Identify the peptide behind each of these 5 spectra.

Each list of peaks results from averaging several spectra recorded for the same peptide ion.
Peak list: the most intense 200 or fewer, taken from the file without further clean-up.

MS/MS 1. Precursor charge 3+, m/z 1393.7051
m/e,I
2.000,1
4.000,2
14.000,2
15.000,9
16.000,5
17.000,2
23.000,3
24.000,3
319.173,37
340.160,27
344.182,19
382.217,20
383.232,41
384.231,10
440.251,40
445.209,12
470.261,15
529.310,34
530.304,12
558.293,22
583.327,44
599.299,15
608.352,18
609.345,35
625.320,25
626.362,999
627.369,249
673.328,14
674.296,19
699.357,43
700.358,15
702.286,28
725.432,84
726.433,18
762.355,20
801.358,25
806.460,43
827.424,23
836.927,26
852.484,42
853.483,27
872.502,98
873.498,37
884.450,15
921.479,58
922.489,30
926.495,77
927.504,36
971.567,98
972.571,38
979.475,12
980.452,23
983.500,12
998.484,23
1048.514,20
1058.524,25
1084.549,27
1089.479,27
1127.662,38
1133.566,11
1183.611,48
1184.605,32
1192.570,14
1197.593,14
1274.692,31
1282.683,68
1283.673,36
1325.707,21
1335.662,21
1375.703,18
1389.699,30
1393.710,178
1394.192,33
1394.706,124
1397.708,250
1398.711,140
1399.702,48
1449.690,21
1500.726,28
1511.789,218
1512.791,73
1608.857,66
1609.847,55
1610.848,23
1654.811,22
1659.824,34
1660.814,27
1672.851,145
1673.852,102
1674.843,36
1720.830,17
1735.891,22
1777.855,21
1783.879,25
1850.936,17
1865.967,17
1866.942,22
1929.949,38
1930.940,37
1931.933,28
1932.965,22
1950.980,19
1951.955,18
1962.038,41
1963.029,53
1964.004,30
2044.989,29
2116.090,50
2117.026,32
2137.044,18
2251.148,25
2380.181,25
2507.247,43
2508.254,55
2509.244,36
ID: PAGRPLVDDYVVDIPQNTWIEQPWDM[Oxidation]GVVFVPPISGR (prob. 0.99)
Order taken from the database: P1-R4, L6-D8, I14-Q16, N17-T18, E21-Q22, P23-W24, G27-V28, P33-I34, S35-R37
Ions assigned: y3 (319.173), internal PQN (340.160), b4 (382.217), y5 (529.310), y5 isotope (530.304), y6-H2O (608.352), y6-NH3 (609.345), y6 (626.362), y6 isotope (627.369), b13²⁺ (699.357), internal PWDM[Oxidation]GV (702.286), y7 (725.432), y7 isotope (726.433), b8 (806.460), y15²⁺ (836.927), y8 (872.502), y8 isotope (873.498), b9 (921.479), b9 isotope (922.489), y9 (971.567), y9 isotope (972.571), b10 (1084.549), y11 (1127.662), b11 (1183.611), b11 isotope (1184.605), y12 (1274.692), b12 (1282.683), b12 isotope (1283.673), y13-CH4SO (1325.707), y13 (1389.699), precursor³⁺ (1393.710), b13 (1397.708), b13 isotope (1398.711), b13 2nd isotope (1399.702), y14-CH4SO (1511.789), y14-CH4SO isotope (1512.791), y15-CH4SO (1608.857), y15-CH4SO isotope (1609.847), y15-CH4SO 2nd isotope (1610.848), y15 (1672.851), y15 isotope (1673.852), y15 2nd isotope (1674.843), b16 (1735.891), y16-NH3 (1783.879), y32²⁺ (1850.936), y17-CH4SO (1865.967), y17-CH4SO isotope (1866.942), y17 (1929.949), y17 isotope (1930.940), y17 2nd isotope (1931.933), b18-H2O (1932.965), b18 (1950.980), b18 isotope (1951.955), b19 (2137.044), y21-CH4SO (2380.181), b22 (2507.247), y22-CH4SO (2508.254), y22-CH4SO isotope (2509.244)

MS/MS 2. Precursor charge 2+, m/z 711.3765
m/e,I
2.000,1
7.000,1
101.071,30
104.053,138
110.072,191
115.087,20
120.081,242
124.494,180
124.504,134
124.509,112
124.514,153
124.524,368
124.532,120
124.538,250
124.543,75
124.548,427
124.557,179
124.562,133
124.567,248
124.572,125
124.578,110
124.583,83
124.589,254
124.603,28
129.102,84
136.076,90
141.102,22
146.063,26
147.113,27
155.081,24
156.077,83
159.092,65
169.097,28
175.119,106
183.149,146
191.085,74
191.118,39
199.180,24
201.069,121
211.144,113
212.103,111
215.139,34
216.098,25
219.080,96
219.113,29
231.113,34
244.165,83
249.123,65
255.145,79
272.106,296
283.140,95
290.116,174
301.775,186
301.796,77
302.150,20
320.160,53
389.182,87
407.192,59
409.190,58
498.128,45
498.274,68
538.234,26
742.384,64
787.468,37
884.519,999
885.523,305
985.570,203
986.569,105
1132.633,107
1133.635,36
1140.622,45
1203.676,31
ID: MSAFTPASEVLLR (prob. 0.99)
Order taken from the database: M1-S2, A7-L12
Ions assigned: immonium M (104.053), immonium F (120.081), y1 (175.119), a2 (191.085), b2-H2O (201.069), b2 (219.080), b3-H2O (272.106), b3 (290.116), internal AFT-H2O (302.150), internal AFT (320.160), internal SAFT (407.192), b5 (538.234), y7 (787.468), y8 (884.519), y8 isotope (885.523), y9 (985.570), y9 isotope (986.569), y10 (1132.633), y10 isotope (1133.635), y11 (1203.676)

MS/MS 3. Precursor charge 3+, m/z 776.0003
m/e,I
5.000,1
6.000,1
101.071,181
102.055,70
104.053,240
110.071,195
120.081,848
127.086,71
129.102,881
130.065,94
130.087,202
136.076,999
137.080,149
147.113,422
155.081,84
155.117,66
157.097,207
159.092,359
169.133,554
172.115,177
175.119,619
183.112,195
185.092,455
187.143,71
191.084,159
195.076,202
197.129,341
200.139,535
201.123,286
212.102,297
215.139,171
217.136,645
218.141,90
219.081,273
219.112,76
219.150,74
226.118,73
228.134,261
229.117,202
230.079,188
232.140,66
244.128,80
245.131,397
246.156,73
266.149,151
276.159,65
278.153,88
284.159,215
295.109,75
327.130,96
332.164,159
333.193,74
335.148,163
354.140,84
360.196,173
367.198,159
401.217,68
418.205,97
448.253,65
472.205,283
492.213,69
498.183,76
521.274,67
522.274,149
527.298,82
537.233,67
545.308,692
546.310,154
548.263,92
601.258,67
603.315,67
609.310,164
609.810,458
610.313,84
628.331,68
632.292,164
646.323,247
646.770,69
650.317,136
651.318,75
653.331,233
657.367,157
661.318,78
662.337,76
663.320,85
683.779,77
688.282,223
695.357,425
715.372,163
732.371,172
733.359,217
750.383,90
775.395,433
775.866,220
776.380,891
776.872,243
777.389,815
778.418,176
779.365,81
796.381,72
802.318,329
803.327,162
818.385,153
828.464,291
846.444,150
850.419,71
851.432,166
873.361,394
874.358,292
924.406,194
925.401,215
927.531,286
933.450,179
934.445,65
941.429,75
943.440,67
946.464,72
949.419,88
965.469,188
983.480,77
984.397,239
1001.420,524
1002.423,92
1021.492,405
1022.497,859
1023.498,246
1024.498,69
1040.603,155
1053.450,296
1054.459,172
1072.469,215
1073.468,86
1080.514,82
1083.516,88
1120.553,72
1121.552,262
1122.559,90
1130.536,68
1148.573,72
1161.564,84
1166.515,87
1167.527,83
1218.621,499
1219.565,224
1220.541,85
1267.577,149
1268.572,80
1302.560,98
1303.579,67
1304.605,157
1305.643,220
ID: NPN[Deamidated]DIELYM[Oxidation]FAQANSEHC[Carbamidomethyl]R (prob. 0.95)
Order taken from the database: N1-P2, D4-Y8, M9-F10
Ions assigned: immonium Q (101.071), immonium E (102.055), immonium M (104.053), immonium H (110.071), immonium F (120.081), immonium Y (136.076), immonium Y isotope (137.080), y1 (175.119), b2-NH3 (195.076), b2 (212.102), b3 (327.130), y2 (335.148), internal SEH (354.140), internal FAQA (418.205), y3 (472.205), y8-H2O²⁺ (492.213), b5-H2O (537.233), y4 (601.258), y11²⁺ (683.779), y5 (688.282), b7-H2O (779.365), y6 (802.318), y6 isotope (803.327), y7 (873.361), y7 isotope (874.358), y8-NH3 (984.397), y8 (1001.420), y8 isotope (1002.423), y9 (1072.469), y9 isotope (1073.468), y11-CH4SO (1302.560), y11-CH4SO isotope (1303.579)

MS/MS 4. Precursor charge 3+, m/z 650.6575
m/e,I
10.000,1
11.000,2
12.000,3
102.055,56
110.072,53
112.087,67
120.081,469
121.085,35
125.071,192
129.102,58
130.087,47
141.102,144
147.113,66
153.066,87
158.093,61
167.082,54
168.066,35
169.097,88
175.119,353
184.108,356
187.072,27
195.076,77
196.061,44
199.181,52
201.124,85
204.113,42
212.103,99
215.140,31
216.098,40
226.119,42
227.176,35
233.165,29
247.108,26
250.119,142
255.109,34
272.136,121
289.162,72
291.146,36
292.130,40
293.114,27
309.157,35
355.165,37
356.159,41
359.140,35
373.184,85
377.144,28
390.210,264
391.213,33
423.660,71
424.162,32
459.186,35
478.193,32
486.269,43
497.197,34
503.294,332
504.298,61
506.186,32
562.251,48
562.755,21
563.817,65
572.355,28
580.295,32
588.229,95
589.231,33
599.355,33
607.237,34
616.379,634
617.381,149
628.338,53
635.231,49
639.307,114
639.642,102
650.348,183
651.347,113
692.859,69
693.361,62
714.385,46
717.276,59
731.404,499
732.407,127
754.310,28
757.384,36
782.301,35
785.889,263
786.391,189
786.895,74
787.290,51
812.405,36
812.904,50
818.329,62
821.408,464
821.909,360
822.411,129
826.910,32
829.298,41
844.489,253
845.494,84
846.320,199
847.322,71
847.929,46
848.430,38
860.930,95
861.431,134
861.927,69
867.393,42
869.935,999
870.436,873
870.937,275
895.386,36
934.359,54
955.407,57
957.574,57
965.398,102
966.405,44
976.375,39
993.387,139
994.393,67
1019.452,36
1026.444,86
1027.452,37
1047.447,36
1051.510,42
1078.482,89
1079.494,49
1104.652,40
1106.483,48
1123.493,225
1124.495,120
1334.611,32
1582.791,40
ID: NPPAGEEEFLLDLLTNR and a sodium ion in place of a proton (+21.982 Da), position not fixed by the fragments (prob. 0.99)
Ions assigned: immonium E (102.055), immonium R-NH3 (112.087), immonium F (120.081), immonium F isotope (121.085), internal PA-CO (141.102), y1-NH3 (158.093), internal PA (169.097), y1 (175.119), a2 (184.108), b2-NH3 (195.076), internal LL-CO (199.181), b2 (212.103), internal LT (215.140), internal TN (216.098), internal PAG (226.119), internal LL (227.176), y2-NH3 (272.136), y2 (289.162), b3-H2O (291.146), b3-NH3 (292.130), b3 (309.157), y3-NH3 (373.184), internal PAGE[Cation:Na] (377.144), y3 (390.210), y3 isotope (391.213), y4-NH3 (486.269), y4 (503.294), y4 isotope (504.298), internal PAGE[Cation:Na]E (506.186), y15³⁺ (580.295), y5-NH3 (599.355), y5 (616.379), y5 isotope (617.381), internal PAGE[Cation:Na]EE (635.231), y6-NH3 (714.385), b7 (717.276), y6 (731.404), y6 isotope (732.407), y12²⁺ (757.384), y13²⁺ (785.889), y13²⁺ isotope (786.391), y13²⁺ 2nd isotope (786.895), y14-H2O²⁺ (812.405), y14-NH3²⁺ (812.904), a8 (818.329), y14²⁺ (821.408), y14²⁺ isotope (821.909), y14²⁺ 2nd isotope (822.411), b8-NH3 (829.298), y7 (844.489), y7 isotope (845.494), b8 (846.320), b8 isotope (847.322), y15-H2O²⁺ (860.930), y15-NH3²⁺ (861.431), y15-NH3²⁺ isotope (861.927), y15²⁺ (869.935), y15²⁺ isotope (870.436), y15²⁺ 2nd isotope (870.937), y8 (957.574), a9 (965.398), a9 isotope (966.405), b9-NH3 (976.375), b9 (993.387), b9 isotope (994.393), a10 (1078.482), a10 isotope (1079.494), y9 (1104.652), b10 (1106.483)

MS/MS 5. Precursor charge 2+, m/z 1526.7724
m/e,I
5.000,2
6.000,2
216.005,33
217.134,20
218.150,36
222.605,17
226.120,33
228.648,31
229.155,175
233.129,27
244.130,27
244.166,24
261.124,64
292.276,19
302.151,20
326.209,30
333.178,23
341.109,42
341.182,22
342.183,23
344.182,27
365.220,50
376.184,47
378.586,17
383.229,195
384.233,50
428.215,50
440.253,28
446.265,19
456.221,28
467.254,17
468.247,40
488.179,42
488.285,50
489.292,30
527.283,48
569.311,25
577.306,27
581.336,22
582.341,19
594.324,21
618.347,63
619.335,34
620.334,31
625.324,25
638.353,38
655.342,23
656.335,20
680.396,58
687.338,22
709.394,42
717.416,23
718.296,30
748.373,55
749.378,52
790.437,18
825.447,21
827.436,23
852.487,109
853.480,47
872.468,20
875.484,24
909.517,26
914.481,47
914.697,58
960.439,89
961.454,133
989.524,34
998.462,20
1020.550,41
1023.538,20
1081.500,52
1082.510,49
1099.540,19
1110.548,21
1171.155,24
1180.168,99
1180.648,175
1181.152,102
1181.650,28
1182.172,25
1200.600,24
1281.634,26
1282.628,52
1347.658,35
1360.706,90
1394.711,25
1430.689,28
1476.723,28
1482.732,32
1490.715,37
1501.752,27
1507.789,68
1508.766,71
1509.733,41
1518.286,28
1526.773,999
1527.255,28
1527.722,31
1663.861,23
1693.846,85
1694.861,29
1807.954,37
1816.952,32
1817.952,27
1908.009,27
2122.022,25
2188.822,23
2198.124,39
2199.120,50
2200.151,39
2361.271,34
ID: PFGATINNTTQTLWFGNTVNSAVTAIDAK (prob. 0.90)
Order taken from the database: P1-G3, A4-Q11, T12-L13, G16-V19, S21-A22, T24-A25, A28-K29
Ions assigned: a2 (217.134), y2 (218.150), b3 (302.151), y3 (333.178), y4 (446.265), b5-H2O (456.221), b6-H2O (569.311), y6 (618.347), y7 (717.416), y9 (875.484), y10 (989.524), y24-NH3²⁺ (1281.634), y14 (1360.706), y15 (1507.789), precursor-NH3²⁺ (1518.286), precursor²⁺ (1526.773), precursor²⁺ isotope (1527.255), y16 (1693.846), y16 isotope (1694.861), y18 (1908.009)

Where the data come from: The analysed material came from Escherichia coli. The technique used to fragment the peptides was HCD.